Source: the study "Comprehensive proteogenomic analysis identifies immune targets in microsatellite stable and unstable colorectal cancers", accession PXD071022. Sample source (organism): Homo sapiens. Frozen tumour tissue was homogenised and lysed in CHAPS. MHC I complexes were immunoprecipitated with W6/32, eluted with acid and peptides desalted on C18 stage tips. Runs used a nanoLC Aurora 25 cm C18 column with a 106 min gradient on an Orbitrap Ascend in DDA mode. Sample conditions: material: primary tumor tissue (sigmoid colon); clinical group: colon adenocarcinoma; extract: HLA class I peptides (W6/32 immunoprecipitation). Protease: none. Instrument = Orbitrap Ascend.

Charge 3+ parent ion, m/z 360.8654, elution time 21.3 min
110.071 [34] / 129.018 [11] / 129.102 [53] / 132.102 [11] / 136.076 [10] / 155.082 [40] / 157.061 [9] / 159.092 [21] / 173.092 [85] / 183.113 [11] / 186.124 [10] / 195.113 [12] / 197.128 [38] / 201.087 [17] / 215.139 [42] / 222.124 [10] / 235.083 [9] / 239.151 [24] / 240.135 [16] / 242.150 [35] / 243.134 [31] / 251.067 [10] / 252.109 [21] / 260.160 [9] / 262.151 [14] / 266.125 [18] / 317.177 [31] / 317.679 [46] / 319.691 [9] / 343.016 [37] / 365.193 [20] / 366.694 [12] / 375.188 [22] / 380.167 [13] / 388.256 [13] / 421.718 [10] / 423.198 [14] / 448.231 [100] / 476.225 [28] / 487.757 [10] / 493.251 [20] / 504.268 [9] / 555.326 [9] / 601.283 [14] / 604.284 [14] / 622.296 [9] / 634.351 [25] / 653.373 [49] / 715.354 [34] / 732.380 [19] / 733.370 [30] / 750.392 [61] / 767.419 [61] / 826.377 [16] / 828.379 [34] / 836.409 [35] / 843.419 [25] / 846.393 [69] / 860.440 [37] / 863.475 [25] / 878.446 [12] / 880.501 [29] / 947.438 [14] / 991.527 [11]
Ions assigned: 132.102 is y1 | 260.160 is y2 | 388.256 is y3 | 653.373 is y5 | 767.419 is y6 | 880.501 is y7 | 201.087 is b2 | 242.150 is y2-H2O | 243.134 is y2-NH3 | 750.392 is y6-NH3 | 863.475 is y7-NH3 | 991.527 is y8-H2O | 173.092 is a2 | 365.193 is int(LNH) | 380.167 is int(NHQ) | 493.251 is int(LNHQ) | 110.071 is immonium H
Peptide matches:
* AELNHQKQL [very high, 99%]
Error: +1.9 ppm
Share of listed intensity explained: 32%
Bond coverage: 6 of 8
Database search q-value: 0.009
Measured neutral mass: 1079.574 Da
Order taken from the database: A1-E2, H5-Q6